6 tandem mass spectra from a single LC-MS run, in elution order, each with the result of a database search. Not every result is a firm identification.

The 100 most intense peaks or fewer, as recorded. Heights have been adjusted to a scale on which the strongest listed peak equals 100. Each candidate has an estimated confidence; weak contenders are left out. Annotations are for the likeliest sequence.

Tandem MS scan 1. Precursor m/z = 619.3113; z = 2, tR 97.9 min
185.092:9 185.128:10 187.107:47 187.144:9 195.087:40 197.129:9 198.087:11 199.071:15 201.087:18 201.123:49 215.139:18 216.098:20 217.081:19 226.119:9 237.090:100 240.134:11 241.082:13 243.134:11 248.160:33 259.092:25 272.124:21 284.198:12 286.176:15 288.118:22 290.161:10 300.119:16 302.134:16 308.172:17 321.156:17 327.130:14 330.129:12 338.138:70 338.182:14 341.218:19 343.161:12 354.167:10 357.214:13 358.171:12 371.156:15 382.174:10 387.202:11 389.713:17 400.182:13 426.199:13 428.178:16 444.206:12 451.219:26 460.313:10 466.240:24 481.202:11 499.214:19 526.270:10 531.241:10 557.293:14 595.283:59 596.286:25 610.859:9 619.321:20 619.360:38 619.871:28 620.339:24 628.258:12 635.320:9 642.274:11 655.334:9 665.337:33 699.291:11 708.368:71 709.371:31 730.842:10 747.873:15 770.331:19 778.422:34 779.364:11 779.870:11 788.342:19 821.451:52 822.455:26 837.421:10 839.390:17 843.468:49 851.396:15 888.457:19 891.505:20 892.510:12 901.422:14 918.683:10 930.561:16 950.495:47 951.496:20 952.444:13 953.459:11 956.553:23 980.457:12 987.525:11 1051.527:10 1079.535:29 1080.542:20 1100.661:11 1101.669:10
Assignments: 338.182 is y2 | 466.240 is y3 | 595.283 is y4 | 708.368 is y5 | 821.451 is y6 | 950.495 is y7 | 1079.535 is y8 | 288.118 is b3 | 321.156 is y2-NH3 | 596.286 is y4 isotope | 709.371 is y5 isotope | 822.455 is y6 isotope | 951.496 is y7 isotope | 1080.542 is y8 isotope
Possible identities:
1. SAEELLEQYR, 0.90

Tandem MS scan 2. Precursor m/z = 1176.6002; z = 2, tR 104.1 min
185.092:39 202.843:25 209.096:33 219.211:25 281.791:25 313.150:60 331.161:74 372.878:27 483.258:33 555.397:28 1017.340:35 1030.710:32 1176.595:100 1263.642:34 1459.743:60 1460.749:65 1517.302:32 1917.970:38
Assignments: 1263.642 is y10 | 331.161 is b3 | 1459.743 is b13 | 185.092 is b2-H2O | 313.150 is b3-H2O | 483.258 is b5-H2O | 1460.749 is b13 isotope
Possible identities:
1. TTQVAVEYPVKNEFNNIQEK selected as M+1, 0.60

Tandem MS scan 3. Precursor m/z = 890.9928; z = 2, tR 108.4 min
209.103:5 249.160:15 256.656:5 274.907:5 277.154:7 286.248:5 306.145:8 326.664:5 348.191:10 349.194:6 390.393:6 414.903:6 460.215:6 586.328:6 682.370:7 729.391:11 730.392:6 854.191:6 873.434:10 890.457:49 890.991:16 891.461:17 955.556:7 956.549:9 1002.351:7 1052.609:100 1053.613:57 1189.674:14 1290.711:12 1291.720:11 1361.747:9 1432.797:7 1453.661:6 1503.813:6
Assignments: 729.391 is y7 | 955.556 is y9 | 1052.609 is y10 | 1189.674 is y11 | 1290.711 is y12 | 1361.747 is y13 | 1432.797 is y14 | 1503.813 is y15 | 277.154 is b2 | 348.191 is b3 | 682.370 is b14++ | 586.328 is y11-H2O++ | 249.160 is a2 | 306.145 is int. YAA | 349.194 is b3 isotope | 730.392 is y7 isotope | 1053.613 is y10 isotope | 1291.720 is y12 isotope
Possible identities:
1. IYAAATHPILSGPAIER selected as M+1, 0.99

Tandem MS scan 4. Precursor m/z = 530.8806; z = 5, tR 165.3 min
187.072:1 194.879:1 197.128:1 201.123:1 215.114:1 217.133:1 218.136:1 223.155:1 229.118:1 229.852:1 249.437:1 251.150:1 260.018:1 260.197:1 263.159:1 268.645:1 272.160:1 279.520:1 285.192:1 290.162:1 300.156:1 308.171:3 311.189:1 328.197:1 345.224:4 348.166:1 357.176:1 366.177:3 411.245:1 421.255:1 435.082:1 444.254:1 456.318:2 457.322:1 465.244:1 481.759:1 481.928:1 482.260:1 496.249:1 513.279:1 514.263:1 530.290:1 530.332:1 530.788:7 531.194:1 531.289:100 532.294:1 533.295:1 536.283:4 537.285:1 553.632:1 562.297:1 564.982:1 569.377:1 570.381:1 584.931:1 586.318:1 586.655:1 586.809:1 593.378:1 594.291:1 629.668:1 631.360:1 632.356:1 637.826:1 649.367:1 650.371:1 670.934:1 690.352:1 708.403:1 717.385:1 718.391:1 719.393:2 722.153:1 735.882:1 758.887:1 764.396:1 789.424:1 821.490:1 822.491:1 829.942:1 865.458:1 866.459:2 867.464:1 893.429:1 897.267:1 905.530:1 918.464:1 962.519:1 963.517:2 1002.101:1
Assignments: 260.197 is y2 | 456.318 is y4 | 593.378 is y5 | 708.403 is y6 | 821.490 is y7 | 411.245 is y7++ | 586.809 is y10++ | 586.318 is y15+++ | 308.171 is b3 | 421.255 is b4 | 536.283 is b5 | 268.645 is b5++ | 649.367 is b6 | 764.396 is b7 | 893.429 is b8 | 290.162 is b3-H2O | 631.360 is b6-H2O | 758.887 is b14-H2O++ | 272.160 is int. LTG | 366.177 is int. HID | 465.244 is int. VHID | 457.322 is y4 isotope | 537.285 is b5 isotope | 586.655 is y15+++ isotope | 650.371 is b6 isotope | 822.491 is y7 isotope
Possible identities:
1. AVHIDLDEVDRLTGFM(+15.99)IDHPVIK selected as M+1, 0.99

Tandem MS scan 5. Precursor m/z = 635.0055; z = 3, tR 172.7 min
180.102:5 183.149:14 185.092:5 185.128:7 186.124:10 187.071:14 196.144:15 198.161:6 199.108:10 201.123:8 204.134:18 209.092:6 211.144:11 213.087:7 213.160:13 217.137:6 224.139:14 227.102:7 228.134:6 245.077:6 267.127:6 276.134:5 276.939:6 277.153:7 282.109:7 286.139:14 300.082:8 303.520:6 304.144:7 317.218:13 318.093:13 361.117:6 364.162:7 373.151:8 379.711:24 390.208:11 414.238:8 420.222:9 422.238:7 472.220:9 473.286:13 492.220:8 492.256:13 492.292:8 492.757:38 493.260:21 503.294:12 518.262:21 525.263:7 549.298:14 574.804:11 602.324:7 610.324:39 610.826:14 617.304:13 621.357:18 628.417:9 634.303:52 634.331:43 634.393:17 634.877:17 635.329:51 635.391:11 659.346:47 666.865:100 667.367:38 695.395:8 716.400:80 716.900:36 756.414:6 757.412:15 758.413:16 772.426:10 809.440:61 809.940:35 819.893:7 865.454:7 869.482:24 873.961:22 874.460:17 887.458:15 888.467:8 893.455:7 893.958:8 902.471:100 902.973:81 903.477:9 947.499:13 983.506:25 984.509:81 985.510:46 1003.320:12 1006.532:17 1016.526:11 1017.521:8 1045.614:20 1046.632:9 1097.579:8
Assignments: no assignments
Possible identities: unknown

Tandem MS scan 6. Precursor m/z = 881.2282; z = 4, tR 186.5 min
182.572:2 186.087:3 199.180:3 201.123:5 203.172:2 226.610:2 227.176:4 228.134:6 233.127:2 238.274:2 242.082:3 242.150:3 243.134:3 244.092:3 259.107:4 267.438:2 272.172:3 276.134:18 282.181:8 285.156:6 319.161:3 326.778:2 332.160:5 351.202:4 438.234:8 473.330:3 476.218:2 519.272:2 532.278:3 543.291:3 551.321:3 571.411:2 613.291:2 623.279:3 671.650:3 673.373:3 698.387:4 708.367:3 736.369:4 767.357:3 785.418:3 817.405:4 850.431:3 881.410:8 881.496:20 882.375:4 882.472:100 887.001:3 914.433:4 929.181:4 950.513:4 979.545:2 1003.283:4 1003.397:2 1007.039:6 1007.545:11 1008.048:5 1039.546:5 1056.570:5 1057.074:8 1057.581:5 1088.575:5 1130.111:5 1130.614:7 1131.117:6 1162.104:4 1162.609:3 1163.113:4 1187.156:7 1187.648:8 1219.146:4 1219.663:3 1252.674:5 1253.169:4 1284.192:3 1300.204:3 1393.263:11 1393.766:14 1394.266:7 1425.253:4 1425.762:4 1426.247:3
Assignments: 1088.575 is y19++ | 1162.104 is y20++ | 1284.192 is y22++ | 276.134 is b2 | 673.373 is b6 | 1056.570 is y19-CH4SO++ | 1130.111 is y20-CH4SO++ | 259.107 is b2-NH3 | 1057.074 is y19-CH4SO++ isotope | 1057.581 is y19-CH4SO++ 2nd isotope | 1130.614 is y20-CH4SO++ isotope | 1131.117 is y20-CH4SO++ 2nd isotope | 1162.609 is y20++ isotope | 1163.113 is y20++ 2nd isotope
Possible identities:
1. FQVQGIPALMLFVGGQLKWRTAGAIPYQQM(+15.99)R selected as M+1, 0.40
2. FQVQGIPALMLFVGGQLKW(+15.99)RTAGAIPYQQMR selected as M+1, 0.05

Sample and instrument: Sample species: Chlorobaculum tepidum TLS. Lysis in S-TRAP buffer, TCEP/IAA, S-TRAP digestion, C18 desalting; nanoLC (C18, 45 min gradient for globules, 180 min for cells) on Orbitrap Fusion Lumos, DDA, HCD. Recorded for this sample: material: whole cell lysate; time: 40 hours post incubation. Protein digestion was performed with trypsin. Fragmented using HCD.